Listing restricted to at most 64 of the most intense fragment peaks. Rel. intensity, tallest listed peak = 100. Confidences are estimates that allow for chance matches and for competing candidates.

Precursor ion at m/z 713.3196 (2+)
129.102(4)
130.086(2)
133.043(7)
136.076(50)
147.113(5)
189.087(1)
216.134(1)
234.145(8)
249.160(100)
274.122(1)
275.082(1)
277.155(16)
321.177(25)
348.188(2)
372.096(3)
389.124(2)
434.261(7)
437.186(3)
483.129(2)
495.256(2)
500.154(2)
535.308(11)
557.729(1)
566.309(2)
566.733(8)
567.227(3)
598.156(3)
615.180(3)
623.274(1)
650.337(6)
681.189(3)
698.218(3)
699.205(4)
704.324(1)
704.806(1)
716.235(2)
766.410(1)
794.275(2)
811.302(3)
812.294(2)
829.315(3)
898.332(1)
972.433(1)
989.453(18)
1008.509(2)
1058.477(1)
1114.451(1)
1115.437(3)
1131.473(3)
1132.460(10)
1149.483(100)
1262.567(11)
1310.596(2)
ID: YIC(cam)D(-h2o)NQDTISSK [very likely, 85%]; or other [long shot, 15%]
Calculated monoisotopic mass: 1424.6242 Da
Precursor mass error: +0.3 ppm
Bonds covered: 9 of 11
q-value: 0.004
From protein: Albumin (ALB, P02769)
Fragment matches:
129.10 y1-H2O
130.09 y1-NH3
133.04 immonium C(cam)
136.08 immonium Y
147.11 y1
216.13 y2-H2O
234.15 y2
249.16 a2
274.12 int. IC(cam)
277.16 b2
321.18 y3
372.10 int. C(cam)D(-h2o)N
434.26 y4
437.19 b3
500.15 int. C(cam)D(-h2o)NQ
535.31 y5
566.73 y10-NH3^2
623.27 y11-NH3^2
650.34 y6
704.81 precursor-NH3^2
972.43 y9-NH3
989.45 y9
1131.47 y10-H2O
1132.46 y10-NH3
1149.48 y10
1262.57 y11

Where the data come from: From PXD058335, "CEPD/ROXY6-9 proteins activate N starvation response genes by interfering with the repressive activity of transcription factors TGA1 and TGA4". Sample origin: Arabidopsis thaliana. Conditions of this sample: strain: Col-0; material: root; treatment: biotin 150 µM, 1 h; extract: streptavidin pull-down of biotinylated proteins. Enzymatic digestion was performed using trypsin. Spectra from Q Exactive HF. Fragment m/z values are singly charged equivalents where a charge could be assigned, and as recorded otherwise.